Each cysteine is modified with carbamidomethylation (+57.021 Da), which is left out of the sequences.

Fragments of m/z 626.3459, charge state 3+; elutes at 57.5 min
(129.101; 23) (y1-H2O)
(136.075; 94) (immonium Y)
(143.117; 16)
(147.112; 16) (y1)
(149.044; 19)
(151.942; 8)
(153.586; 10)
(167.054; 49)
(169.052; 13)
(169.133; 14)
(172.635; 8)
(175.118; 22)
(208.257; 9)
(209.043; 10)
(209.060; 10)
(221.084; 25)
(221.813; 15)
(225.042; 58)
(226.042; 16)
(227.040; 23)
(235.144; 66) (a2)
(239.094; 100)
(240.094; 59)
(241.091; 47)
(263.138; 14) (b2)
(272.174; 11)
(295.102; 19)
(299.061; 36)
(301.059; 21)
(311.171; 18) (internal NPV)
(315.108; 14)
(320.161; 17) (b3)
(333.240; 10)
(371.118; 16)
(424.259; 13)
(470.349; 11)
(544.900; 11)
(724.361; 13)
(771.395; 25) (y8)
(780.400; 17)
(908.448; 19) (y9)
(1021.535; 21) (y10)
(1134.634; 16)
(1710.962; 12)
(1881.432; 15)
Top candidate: YVGINPVIIHGGGPQIDK - 0.90
Calculated monoisotopic mass: 1876.0207 Da; Mass error: -2.6 ppm; Protein's organism: Nitrospira moscoviensis; Precursor neutral mass: 1876.016 Da

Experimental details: The sample comes from Nitrospira moscoviensis. The sample: run type: fraction series; strain: M-1; genome: NZ_CP011801.1; material: cells; medium: NOB mineral salts medium with nitrite; setting: membrane bioreactor, steady state; extract: soluble protein fraction, high pH reversed-phase fractionated; fraction: high pH fraction 8. Proteins were cut into peptides with trypsin. The data come from Q Exactive.